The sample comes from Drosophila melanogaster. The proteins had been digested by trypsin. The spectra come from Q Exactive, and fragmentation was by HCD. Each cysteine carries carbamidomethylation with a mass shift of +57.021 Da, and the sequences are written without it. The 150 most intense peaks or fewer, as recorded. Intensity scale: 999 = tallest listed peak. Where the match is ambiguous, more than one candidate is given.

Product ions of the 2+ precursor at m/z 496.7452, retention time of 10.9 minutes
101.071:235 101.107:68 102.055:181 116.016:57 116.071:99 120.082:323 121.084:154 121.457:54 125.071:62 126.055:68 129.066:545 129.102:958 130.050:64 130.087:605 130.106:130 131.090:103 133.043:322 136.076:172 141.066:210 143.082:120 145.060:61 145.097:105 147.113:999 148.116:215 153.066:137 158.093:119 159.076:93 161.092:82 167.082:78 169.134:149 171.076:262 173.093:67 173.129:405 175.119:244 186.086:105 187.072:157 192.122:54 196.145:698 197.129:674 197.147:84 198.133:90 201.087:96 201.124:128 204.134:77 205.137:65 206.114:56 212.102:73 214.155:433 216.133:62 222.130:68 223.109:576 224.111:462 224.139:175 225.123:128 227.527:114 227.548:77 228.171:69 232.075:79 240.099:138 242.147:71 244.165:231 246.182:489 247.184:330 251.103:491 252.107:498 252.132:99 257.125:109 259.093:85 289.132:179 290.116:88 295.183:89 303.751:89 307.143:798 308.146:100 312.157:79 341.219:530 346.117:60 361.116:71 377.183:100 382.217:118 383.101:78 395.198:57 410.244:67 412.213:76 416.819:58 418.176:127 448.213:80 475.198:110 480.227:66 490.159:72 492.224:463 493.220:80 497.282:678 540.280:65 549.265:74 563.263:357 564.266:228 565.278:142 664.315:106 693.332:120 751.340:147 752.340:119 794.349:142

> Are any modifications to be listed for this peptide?
No modification to report.

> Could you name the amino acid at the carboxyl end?
K, lysine.

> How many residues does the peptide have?
Residue count: 9.

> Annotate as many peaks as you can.
y1 +K = 147.113, y2 +C = 307.143, y4 +GQ = 492.224, y5 +A = 563.263, y6 +T = 664.315, y7 +S = 751.340, b2 +QL = 242.147, y1-H2O = 129.102, y1-NH3 = 130.087, y2-H2O = 289.132, y2-NH3 = 290.116, y3-NH3 = 418.176, y4-NH3 = 475.198, b2-H2O = 224.139, b2-NH3 = 225.123, b3-NH3 = 312.157, b4-H2O = 412.213, b6-H2O = 540.280, a1 = 101.071, a2 = 214.155, internal-AGQ = 257.125, internal-GQC = 346.117, imm. K = 101.107, imm. C(cam) = 133.043, y1-H2O 13C = 130.106, y1-NH3 13C = 131.090, y1 13C = 148.116, y2 13C = 308.146, y5 13C = 564.266, y7 13C = 752.340

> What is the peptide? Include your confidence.
  QLSTAGQCK | confident

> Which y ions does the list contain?
y1, y2, y4, y5, y6 and y7.

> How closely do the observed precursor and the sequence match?
Compared with the calculated m/z (496.7451), the error amounts to +0.2 ppm.

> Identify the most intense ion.
m/z: 147.113 | Ion: y1 | Description: the last residue (K), charge 1+

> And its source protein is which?
Small ribosomal subunit protein mS29 (mRpS29, Q9W253), residues 245 to 253.